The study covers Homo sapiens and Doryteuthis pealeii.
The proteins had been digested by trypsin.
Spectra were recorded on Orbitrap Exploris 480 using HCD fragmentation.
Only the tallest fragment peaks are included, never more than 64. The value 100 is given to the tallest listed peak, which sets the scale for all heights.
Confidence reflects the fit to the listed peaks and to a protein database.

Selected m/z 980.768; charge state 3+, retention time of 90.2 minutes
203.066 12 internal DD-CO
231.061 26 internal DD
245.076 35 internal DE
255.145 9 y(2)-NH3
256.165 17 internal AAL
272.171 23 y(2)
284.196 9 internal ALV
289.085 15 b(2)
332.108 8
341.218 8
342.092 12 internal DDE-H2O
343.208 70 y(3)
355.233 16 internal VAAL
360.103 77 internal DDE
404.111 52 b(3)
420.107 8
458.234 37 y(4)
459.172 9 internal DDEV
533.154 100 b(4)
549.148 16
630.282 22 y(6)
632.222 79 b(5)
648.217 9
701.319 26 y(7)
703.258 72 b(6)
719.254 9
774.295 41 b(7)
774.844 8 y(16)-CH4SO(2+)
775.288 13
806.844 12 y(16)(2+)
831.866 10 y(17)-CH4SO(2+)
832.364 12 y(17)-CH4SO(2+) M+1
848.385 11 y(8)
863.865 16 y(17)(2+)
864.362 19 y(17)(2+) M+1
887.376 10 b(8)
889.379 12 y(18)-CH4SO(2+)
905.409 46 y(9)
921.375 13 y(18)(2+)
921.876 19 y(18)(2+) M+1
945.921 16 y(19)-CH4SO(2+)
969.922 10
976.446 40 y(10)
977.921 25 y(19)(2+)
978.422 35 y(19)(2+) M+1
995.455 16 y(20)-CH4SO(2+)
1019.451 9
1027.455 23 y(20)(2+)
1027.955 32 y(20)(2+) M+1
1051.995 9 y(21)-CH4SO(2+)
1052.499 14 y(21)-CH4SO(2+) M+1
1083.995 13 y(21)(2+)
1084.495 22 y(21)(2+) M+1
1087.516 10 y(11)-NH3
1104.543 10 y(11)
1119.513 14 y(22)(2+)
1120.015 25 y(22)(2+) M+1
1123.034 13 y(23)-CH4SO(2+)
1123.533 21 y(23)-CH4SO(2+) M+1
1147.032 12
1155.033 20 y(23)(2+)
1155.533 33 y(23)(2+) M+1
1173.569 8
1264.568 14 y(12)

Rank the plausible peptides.
1) [Acetyl]-MDDEVAALVIDNGSGM[Oxidation]C[Carbamidomethyl]KAGFAGDDAPR (prob. 99%)